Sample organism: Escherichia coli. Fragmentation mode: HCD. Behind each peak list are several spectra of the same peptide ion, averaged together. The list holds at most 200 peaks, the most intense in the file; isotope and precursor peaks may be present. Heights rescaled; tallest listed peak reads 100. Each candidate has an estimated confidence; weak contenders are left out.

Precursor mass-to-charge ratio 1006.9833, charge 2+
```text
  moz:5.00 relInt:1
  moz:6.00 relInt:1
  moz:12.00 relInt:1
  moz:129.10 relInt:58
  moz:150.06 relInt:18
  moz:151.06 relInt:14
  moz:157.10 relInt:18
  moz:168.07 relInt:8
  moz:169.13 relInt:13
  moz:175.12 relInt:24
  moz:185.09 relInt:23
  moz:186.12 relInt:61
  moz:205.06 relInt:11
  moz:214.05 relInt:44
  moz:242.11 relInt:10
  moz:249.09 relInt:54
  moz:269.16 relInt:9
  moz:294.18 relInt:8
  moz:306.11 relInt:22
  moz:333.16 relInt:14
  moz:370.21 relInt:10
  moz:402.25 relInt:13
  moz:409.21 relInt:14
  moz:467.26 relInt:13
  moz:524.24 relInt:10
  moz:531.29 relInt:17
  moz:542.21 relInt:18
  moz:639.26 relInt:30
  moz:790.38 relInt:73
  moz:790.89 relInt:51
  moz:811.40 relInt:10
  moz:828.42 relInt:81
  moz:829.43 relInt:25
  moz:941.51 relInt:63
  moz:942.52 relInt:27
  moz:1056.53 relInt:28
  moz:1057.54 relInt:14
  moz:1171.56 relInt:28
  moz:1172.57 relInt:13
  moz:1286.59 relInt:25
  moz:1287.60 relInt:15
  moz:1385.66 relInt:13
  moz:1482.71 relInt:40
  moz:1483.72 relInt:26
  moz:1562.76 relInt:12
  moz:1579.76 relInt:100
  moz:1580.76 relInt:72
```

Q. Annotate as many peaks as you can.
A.
y1 175.12
y3 402.25
y4 531.29
y7 828.42
y8 941.51
y9 1056.53
y10 1171.56
y11 1286.59
y12 1385.66
y14 1579.76
y14^2+ 790.38
b2 249.09
b3 306.11
y7-NH3 811.40
b2-CH4SO 185.09
b3-CH4SO 242.11
b4-CH4SO 370.21
b5-CH4SO 467.26
int. GK 186.12
int. M(ox)G 205.06
int. PPV 294.18
int. M(ox)GK 333.16
int. PPVD 409.21
int. PPVDD 524.24
int. PVDDD 542.21
int. PPVDDD 639.26
y14^2+ isotope 790.89
y7 isotope 829.43
y8 isotope 942.52
y9 isotope 1057.54
y10 isotope 1172.57
y11 isotope 1287.60
y14 isotope 1580.76

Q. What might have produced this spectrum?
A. TM(ox)GKPPVDDDIPAEEQVR [very strong]

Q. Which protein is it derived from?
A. Phosphoglycolate phosphatase (gph, P32662), residues 75 to 92.

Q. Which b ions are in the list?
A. b2 and b3.

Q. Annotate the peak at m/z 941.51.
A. Assignment for m/z 941.51: y8, i.e. the last 8 residues (IPAEEQVR), charge 1+.